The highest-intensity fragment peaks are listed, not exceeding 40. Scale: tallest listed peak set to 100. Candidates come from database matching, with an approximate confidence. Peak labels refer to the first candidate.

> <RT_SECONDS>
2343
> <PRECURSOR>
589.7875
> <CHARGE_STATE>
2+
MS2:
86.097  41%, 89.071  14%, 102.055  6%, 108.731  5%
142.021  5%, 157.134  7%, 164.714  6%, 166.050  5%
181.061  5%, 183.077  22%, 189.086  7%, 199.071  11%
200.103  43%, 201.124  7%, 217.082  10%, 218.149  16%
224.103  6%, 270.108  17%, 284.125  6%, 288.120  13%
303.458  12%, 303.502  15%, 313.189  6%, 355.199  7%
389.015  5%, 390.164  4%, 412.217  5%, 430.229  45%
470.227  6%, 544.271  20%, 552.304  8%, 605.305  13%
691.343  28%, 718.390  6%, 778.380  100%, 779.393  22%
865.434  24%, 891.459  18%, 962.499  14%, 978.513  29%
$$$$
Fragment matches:
- 778.380: y7
- 430.229: y4
- 86.097: imm(L/I)
- 691.343: y6
- 544.271: y5
- 891.459: y8
- 270.108: b3-H2O
- 218.149: y2
- 962.499: y9
- 288.120: b3
- 199.071: b2-H2O
- 217.082: b2
- 189.086: a2
- 201.124: y2-NH3
- 470.227: b5-H2O
- 102.055: a1
- 284.125: int. PDA
- 412.217: y4-H2O
Peptide: ESALSFNPDAK (very high)
Monoisotopic mass: 1177.5615 Da
Bonds covered: 7 of 10
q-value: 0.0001
Source protein: SUMO-activating enzyme subunit (Uba2, Q7KJV6)
Organism: Drosophila melanogaster
Precursor neutral mass: 1177.560 Da
Likely co-fragmented peptide: AQLSPEYLEK (2+), giving b2 200.103, b3 313.189, y4 552.304, y7 865.434, y8 978.513

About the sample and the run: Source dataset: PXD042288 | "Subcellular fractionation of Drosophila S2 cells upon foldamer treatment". Source species: Drosophila melanogaster. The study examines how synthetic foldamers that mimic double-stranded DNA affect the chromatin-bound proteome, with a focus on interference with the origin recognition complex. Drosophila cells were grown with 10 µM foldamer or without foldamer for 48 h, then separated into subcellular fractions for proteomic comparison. Cleavage enzyme: trypsin. MS2 spectra: HCD, acquired on Q Exactive HF.